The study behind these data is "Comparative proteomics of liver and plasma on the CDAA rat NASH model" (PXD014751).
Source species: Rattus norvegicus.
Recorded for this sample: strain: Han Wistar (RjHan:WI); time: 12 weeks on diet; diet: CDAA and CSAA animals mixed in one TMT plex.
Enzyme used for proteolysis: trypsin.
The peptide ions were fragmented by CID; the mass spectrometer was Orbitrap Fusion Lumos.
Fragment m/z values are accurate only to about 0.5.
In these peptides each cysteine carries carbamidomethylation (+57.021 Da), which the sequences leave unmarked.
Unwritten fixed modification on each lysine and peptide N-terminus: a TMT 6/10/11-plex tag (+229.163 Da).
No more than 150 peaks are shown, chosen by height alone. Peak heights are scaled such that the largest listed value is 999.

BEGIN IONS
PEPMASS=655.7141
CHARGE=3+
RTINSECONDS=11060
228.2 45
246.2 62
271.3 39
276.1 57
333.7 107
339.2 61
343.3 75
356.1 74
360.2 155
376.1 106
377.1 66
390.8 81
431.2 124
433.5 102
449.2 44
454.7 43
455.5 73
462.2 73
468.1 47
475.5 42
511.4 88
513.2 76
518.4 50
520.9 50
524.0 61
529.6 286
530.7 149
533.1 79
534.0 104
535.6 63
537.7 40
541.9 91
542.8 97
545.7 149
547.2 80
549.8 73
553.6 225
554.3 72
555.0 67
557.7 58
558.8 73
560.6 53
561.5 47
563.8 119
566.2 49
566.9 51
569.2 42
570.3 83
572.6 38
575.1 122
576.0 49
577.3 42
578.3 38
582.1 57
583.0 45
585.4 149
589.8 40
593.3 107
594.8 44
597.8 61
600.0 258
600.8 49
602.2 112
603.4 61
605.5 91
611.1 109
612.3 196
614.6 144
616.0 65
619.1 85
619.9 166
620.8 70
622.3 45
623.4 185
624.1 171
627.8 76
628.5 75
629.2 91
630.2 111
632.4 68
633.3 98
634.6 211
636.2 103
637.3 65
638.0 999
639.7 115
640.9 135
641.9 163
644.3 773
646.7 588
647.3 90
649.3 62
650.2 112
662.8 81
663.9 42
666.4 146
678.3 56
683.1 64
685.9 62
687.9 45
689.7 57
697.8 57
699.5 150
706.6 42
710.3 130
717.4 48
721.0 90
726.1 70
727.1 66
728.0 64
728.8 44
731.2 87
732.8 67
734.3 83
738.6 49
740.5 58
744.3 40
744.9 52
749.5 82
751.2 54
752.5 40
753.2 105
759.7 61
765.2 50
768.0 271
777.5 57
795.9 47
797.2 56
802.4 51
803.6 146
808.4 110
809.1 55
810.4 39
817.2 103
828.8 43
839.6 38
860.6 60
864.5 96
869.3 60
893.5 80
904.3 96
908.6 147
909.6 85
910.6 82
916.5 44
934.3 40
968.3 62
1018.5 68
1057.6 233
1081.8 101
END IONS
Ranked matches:
* LPILNQPTSEIVANAR | 90%
Elemental formula: C84[13C]4H150N23[15N]O26; Theoretical neutral mass: 1964.1258 Da; Precursor mass error: -2.7 ppm; Share of listed intensity explained: 9%; Bond coverage: 7 of 15; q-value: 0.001; Residues whose order the peaks leave open: P2-L4, P7-V12, A15-R16
Assigned peaks: 768.0 b_12++, 1057.6 y_10, 360.2 y_3, 908.6 b_6, 666.4 b_4, 431.2 y_4, 593.3 y_11++, 909.6 b_6 isotope, 343.3 b_1, 246.2 y_2